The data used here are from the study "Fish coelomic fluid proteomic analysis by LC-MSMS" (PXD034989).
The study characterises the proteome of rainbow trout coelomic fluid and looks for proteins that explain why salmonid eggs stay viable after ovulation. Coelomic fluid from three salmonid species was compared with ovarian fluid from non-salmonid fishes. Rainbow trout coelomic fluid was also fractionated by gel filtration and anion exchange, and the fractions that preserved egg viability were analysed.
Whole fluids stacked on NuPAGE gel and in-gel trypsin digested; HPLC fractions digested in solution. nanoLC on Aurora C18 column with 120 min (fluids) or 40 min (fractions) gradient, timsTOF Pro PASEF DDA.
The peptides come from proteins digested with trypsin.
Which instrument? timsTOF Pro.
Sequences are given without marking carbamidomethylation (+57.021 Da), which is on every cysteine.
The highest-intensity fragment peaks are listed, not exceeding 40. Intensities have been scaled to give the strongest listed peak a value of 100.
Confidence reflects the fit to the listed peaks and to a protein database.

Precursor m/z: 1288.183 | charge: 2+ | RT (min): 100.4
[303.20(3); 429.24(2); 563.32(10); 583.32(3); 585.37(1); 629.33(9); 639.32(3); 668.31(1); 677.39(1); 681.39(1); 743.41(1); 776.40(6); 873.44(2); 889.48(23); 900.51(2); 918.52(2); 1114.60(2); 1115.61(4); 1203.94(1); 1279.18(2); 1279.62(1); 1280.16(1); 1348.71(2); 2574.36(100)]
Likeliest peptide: AEFPLAFIPELNSQVLELPYVGK via the M+1 peak - 0.80; alternatively AEFPLALIPEM(ox)DSKVLELPYVGK - 0.10
More than one sequence is compatible with the scan.
Observed mass: 2574.351 Da (M+1 peak)
Identified fragments under the best match: b(8) = 889.48; y(5) = 563.32; b(6) = 629.33; b(7) = 776.40; y(3) = 303.20; y(8)-18 = 900.51; prec-17^2+ = 1279.18; y(8) = 918.52